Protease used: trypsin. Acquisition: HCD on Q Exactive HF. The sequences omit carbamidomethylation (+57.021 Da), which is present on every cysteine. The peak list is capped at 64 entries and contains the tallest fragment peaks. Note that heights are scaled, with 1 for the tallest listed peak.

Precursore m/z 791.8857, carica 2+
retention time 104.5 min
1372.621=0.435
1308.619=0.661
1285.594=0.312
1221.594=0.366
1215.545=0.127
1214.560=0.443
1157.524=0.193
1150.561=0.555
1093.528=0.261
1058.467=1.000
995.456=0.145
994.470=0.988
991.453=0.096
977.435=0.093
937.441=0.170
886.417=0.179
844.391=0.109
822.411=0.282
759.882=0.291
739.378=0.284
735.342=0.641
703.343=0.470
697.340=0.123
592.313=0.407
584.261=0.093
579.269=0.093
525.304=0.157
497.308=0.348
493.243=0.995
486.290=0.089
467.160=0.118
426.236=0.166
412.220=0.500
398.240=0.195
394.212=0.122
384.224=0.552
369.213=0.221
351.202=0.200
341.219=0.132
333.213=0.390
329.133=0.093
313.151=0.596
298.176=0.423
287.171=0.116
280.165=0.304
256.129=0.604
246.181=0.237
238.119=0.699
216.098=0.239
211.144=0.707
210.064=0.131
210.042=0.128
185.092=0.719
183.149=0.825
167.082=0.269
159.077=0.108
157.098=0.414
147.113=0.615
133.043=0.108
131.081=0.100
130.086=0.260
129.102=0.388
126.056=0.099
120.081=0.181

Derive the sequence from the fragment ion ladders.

Converting the precursor at m/z 791.8857 (2+) to neutral mass gives 1581.757 Da.

y series read C-terminus first; origin at water plus a proton (19.018):
y1 147.113: +128.095 = K
y2 246.181: +99.068 = V
y3 333.213: +87.032 = S
y4 493.243: +160.030 = C(+57.02)
y5 592.313: +99.070 = V
y6 739.378: +147.065 = F
y7 886.417: +147.039 = M(+15.99)
y9 1058.467: +172.050 = a gap that may be D + G (this step gives no order)
y10 1157.524: +99.057 = V
y11 1214.560: +57.036 = G
y12 1285.594: +71.034 = A
y13 1372.621: +87.027 = S
What is left from the last y ion to MH+: 210.14 = a gap that may be L/I + P (this step gives no order)

Series: b; read from: N-terminus; start: a proton (1.007):
b2 211.144: +210.137 = a gap that may be L/I + P (this step gives no order)
b3 298.176: +87.032 = S
b4 369.213: +71.037 = A
b5 426.236: +57.023 = G
b6 525.304: +99.068 = V
b? 844.391: +319.087 = residues left unassigned
b? 991.453: +147.062 = F

Reading, N- to C-terminus: <210.137>SAGV<172.050>M[+15.9949]FVCSVK (unresolved stretches are given as masses).

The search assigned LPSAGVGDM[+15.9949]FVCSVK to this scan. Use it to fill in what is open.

LP accounts for the 210.137 gap (calc. 210.137).
GD accounts for the 172.050 gap (calc. 172.048).
Peptide mass: 1581.753 Da (calculated).

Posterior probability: 0.99
Explained peaks: imm F at 120.081 | y1-H2O at 129.102 | y1-NH3 at 130.086 | internal SA-CO at 131.081 | imm C(cam) at 133.043 | y1 at 147.113 | internal GV at 157.098 | internal SA at 159.077 | internal PS-H2O at 167.082 | a2 at 183.149 | internal PS at 185.092 | b2 at 211.144 | internal SAG at 216.098 | internal PSA-H2O at 238.119 | y2 at 246.181 | internal PSA at 256.129 | b3-H2O at 280.165 | b3 at 298.176 | internal PSAG at 313.151 | y3 at 333.213 | a4 at 341.219 | b4-H2O at 351.202 | b4 at 369.213 | a5 at 398.240 | internal PSAGV at 412.220 | b5 at 426.236 | internal GDM[+15.9949]F at 467.160 | y4 at 493.243 | a6 at 497.308 | b6 at 525.304 | y10++ at 579.269 | y5 at 592.313 | y14-CH4SO++ at 703.343 | y14++ at 735.342 | y6 at 739.378 | parent-CH4SO++ at 759.882 | b9 at 844.391 | y7 at 886.417 | y8-CH4SO at 937.441 | b10 at 991.453 | y9-CH4SO at 994.470 | y9 at 1058.467 | y10-CH4SO at 1093.528 | y11-CH4SO at 1150.561 | y10 at 1157.524 | y11 at 1214.560 | y12-CH4SO at 1221.594 | y12 at 1285.594 | y13-CH4SO at 1308.619 | y13 at 1372.621